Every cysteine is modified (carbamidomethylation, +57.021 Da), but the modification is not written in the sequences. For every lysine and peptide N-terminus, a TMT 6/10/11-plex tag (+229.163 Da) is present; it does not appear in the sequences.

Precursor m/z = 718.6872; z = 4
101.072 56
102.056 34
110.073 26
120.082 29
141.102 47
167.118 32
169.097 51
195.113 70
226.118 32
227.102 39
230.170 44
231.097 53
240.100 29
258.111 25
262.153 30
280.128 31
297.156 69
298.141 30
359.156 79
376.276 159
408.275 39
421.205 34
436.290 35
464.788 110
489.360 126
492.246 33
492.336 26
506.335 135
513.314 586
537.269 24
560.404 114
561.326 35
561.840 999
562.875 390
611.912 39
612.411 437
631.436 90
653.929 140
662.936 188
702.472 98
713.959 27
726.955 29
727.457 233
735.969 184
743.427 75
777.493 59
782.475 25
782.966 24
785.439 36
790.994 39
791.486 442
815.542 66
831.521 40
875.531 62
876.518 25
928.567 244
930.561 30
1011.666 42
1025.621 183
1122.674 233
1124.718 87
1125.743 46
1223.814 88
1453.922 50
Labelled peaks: 101.072: immonium Q, 102.056: immonium E, 141.102: int PA-28, 167.118: int PP-28, 169.097: int PA, 195.113: int PP, 226.118: int QP, 227.102: int EP, 230.170: cleaved tag, 231.097: int TE, 240.100: int EQ-18, 258.111: int EQ, 280.128: int PEA-18, 297.156: int QPA, 298.141: int PEA, 359.156: int TEQ, 376.276: y1, 408.275: b3^2+, 464.788: y7^2+, 489.360: y2, 492.246: int PPPEA, 506.335: b5^2+, 513.314: y8^2+, 537.269: int PPEAAA, 560.404: y3, 561.840: y9^2+, 562.875: b6^2+, 612.411: b7^2+, 631.436: y4, 653.929: b8-18^2+, 662.936: b8^2+, 702.472: y5, 727.457: b9^2+, 782.475: b10-18^2+, 782.966: b10-17^2+, 791.486: b10^2+, 815.542: b3, 831.521: y6, 875.531: b12^2+, 928.567: y7, 1011.666: b5, 1025.621: y8, 1122.674: y9, 1223.814: b7
Interpretation: KVEPVLVTEQPAPPPEAAALK 99%
PTMs: only the fixed ones
Calculated monoisotopic mass: 2870.7090 Da
Bond coverage: 16 of 20
Source protein: Kinectin 1 (Ktn1, A0A8I6A4W2)
Taxon: Rattus norvegicus
Neutral mass: 2870.720 Da

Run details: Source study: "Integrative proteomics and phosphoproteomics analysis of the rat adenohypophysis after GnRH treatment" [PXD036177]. The biological material was derived from Rattus norvegicus. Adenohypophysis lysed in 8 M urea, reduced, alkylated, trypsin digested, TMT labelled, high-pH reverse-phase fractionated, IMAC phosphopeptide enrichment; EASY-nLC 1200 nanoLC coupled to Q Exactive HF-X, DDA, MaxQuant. Sample conditions: material: adenohypophysis; multiplexed conditions: negative control and GnRH (gonadorelin) treated. Enzyme used for proteolysis: trypsin. The experiment used HCD for fragmentation.